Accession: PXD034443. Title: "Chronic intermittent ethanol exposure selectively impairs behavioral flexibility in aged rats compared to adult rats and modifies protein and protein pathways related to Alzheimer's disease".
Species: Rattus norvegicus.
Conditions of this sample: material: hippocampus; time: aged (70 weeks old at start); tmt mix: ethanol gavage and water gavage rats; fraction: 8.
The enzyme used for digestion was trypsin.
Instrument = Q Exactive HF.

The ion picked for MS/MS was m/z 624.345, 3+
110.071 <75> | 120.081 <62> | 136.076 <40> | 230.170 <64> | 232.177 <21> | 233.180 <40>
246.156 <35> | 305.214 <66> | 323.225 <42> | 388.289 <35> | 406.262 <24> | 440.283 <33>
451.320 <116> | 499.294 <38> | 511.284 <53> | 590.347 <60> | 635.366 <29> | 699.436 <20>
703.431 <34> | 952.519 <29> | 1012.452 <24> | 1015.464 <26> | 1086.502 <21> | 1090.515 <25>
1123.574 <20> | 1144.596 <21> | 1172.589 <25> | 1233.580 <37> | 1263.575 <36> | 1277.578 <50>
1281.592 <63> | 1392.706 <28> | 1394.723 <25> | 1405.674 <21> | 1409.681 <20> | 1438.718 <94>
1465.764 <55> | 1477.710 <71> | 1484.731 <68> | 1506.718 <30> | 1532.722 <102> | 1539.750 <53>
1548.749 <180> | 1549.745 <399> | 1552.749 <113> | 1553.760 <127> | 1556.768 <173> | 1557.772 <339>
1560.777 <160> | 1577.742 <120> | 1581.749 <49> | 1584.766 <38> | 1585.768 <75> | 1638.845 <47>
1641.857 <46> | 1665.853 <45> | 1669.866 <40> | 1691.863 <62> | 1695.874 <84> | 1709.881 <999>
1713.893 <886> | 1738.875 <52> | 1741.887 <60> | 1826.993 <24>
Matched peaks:
y1: 451.320
cleaved tag: 305.214
imm F: 120.081
y10: 1465.764
b4: 635.366
b8: 1172.589
y9: 1394.723
b1: 406.262
a8: 1144.596
y6: 1123.574
y3: 699.436
Hits:
#1 (tmtpro)-TAGTIC(cam)LETFK(tmtpro), carrying a sodium ion in place of a proton (+21.982 Da) at an undetermined site (possible)